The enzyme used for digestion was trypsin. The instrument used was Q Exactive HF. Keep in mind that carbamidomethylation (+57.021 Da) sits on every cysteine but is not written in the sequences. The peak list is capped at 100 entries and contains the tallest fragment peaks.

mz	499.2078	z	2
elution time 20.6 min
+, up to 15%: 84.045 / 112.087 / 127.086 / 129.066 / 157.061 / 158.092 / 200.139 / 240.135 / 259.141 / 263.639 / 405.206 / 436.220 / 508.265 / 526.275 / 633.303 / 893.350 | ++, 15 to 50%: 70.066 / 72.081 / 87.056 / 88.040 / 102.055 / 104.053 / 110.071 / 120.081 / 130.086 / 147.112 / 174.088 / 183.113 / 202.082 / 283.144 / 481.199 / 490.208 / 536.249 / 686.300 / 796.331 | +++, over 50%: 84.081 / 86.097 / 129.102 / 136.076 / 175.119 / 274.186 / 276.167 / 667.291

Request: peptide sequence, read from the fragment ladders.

Precursor neutral mass is 996.401 Da (m/z 499.2078, charge state 2+).

y series, read from the C-terminus, beginning at water plus a proton (19.018):
y1 175.119: +156.101 = R
y2 276.167: +101.048 = T
y3 405.206: +129.039 = E
y4 536.249: +131.043 = M
y5 667.291: +131.042 = M
y6 796.331: +129.040 = E
From: last y ion; to: whole peptide (MH+); difference: 201.08 = a gap that may be N + S (this step gives no order)

Result: {201.08}EMMETR, incomplete where a mass is shown.

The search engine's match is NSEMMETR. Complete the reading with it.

NS accounts for the 201.08 gap (calc. 201.075).
Its calculated mass is 996.400 Da, and the precursor gives 996.401.

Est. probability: 99%
Peak annotations:
ion	m/z
Imm-E-H2O	84.05
a1	87.06
Imm-E	102.06
Imm-M	104.05
Imm-R-NH3	112.09
y1-NH3	158.09
a2	174.09
y1	175.12
b2	202.08
y2-NH3	259.14
y2	276.17
y3	405.21
y4	536.25
y5	667.29
y6	796.33